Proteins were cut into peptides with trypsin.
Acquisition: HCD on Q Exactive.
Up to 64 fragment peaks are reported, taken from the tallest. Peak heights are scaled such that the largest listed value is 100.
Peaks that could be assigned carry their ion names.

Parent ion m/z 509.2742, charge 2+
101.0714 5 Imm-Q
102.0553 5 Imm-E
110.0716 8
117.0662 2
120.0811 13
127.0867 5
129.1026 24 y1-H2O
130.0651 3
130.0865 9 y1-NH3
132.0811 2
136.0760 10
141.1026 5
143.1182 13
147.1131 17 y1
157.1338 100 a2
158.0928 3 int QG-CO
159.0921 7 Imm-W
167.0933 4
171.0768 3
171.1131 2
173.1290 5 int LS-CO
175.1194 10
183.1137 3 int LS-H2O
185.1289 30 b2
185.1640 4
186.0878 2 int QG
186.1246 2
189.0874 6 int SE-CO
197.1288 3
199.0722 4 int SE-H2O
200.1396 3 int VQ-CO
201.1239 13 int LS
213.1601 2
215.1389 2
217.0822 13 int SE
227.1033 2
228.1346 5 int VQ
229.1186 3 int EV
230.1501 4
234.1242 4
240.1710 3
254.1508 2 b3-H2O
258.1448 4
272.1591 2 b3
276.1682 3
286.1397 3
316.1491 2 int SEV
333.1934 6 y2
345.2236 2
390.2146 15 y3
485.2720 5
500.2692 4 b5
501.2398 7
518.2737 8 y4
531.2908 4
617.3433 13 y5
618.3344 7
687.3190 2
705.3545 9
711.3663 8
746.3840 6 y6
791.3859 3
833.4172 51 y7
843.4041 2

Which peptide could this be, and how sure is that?
ALSEVQGWK
Confidence: 99%
Could also be: none